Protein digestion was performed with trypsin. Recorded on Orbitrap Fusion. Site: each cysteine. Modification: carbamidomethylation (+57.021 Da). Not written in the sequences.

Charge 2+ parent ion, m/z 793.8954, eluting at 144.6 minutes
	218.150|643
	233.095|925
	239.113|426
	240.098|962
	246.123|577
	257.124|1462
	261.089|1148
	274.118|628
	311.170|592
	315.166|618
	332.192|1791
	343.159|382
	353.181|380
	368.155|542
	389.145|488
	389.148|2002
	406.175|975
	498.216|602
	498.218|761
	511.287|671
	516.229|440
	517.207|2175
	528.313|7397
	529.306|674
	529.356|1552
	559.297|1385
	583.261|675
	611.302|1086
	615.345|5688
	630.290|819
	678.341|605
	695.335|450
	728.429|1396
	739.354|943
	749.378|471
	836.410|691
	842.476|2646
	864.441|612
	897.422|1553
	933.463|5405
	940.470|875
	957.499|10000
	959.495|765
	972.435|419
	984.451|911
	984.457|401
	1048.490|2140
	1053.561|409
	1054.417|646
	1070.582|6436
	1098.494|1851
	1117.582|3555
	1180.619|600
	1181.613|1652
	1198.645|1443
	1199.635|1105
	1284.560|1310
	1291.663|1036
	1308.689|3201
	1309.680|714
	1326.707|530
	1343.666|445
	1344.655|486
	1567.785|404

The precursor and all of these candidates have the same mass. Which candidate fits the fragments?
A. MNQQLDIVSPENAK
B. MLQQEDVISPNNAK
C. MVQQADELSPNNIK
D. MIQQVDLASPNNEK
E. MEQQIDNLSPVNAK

Answer E: MEQQIDNLSPVNAK. Matching the b and y ions to the spectrum gives 2 for A, 5 for B, 0 for C, 0 for D and 14 for E.

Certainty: very high
Interpreted peaks:
y2 218.150
y3 332.192
y5 528.313
y6 615.345
y7 728.429
y8 842.476
y9 957.499
y10 1070.582
y11 1198.645
y12 1326.707
b2 261.089
b3 389.148
b4 517.207
b5 630.290
y3-NH3 315.166
y5-NH3 511.287
y9-NH3 940.470
y10-NH3 1053.561
y11-NH3 1181.613
y12-H2O 1308.689
y12-NH3 1309.680
a2 233.095
int QQ 257.124
int PVN 311.170
int IDN 343.159